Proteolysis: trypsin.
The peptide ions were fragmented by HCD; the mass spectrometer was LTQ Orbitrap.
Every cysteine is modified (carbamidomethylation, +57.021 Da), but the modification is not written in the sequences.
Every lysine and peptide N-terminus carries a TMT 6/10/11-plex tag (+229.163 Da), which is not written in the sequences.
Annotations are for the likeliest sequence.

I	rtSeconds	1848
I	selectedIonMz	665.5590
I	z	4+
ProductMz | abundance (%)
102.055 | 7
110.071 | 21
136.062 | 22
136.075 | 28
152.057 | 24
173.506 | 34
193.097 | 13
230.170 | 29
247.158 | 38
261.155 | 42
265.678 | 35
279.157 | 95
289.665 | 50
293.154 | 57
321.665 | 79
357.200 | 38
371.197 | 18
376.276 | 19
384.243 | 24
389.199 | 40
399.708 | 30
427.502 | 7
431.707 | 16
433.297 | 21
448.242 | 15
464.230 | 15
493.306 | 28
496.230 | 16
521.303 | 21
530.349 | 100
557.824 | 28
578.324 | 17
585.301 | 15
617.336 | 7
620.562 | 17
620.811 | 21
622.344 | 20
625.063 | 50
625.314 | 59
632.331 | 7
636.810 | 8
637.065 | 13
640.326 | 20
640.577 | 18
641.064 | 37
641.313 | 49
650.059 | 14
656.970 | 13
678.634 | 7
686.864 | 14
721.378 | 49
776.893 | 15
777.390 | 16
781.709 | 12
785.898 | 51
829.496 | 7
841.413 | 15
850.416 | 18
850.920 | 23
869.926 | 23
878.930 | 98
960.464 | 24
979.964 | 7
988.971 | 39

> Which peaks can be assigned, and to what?
immonium E = 102.06 | immonium H = 110.07 | immonium Y = 136.08 | cleaved tag = 230.17 | y3²⁺ = 265.68 | b3²⁺ = 293.15 | b4²⁺ = 321.67 | y1 = 376.28 | b2-CH4SO = 384.24 | b6²⁺ = 431.71 | y2 = 433.30 | b2 = 448.24 | y7²⁺ = 493.31 | b7²⁺ = 496.23 | b3-CH4SO = 521.30 | y3 = 530.35 | y8²⁺ = 557.82 | b4-CH4SO = 578.32 | b3 = 585.30 | y9²⁺ = 622.34 | p-H3PO4⁴⁺ = 641.06 | p-H3PO4⁴⁺+i = 641.31 | y10²⁺ = 686.86 | y11-H3PO4²⁺ = 721.38 | y12-H3PO4²⁺ = 785.90 | y6 = 829.50 | y13-H3PO4²⁺ = 850.42 | y13-H3PO4²⁺+i = 850.92 | y14-H3PO4²⁺ = 878.93 | y15-H3PO4²⁺ = 960.46 | y16-H3PO4²⁺ = 988.97

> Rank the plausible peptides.
M[Oxidation]AHGYGEES[Phospho]EEERGLEPGK 0.99

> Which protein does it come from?
Secretogranin-1 (CHGB, P05060), residues 397 to 415.

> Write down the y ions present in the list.
y1, y2, y3, y6, y7, y8, y9 and y10.

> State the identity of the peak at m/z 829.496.
The peak at m/z 829.496 comes from y6, that is, the last 6 residues (GLEPGK), charge 1+.